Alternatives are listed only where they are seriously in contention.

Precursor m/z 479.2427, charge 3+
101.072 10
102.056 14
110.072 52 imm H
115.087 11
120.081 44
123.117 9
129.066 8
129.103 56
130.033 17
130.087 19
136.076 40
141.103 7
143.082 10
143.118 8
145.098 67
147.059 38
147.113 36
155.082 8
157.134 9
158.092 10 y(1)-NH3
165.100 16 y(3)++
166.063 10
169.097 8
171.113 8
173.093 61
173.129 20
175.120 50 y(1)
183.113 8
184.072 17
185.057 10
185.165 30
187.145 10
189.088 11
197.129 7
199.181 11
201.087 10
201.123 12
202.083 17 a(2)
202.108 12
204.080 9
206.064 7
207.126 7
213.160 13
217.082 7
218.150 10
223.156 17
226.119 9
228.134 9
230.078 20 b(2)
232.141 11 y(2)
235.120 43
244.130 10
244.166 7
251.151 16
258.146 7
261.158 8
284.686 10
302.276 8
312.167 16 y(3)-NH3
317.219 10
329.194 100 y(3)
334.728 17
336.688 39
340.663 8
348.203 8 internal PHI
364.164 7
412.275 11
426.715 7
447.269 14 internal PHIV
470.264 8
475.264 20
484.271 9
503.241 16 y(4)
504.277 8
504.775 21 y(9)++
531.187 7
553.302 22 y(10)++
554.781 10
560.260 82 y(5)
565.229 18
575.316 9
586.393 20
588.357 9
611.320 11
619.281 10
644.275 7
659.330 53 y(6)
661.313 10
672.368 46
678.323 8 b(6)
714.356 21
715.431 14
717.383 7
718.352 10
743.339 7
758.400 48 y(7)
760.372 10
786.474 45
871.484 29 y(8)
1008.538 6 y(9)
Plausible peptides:
#1 NDTPHIVVGC[Propionamide]PGR	0.90
Elemental formula: C60H98N20O19S; Calculated mass: 1434.7038 Da; Share of listed intensity explained: 32%; Bond coverage: 11 of 12; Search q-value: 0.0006; Residues whose order the peaks leave open: N1-D2

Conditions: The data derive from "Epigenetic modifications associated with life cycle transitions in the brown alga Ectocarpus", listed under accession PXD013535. The specimen is from Ectocarpus siliculosus. The sample: strain: Ec32; material: histones from isolated nuclei; extract: acid-extracted histones, SDS-PAGE gel band, protease digest. Protein digestion was performed with trypsin. Fragmentation: HCD; instrument: Q Exactive HF-X.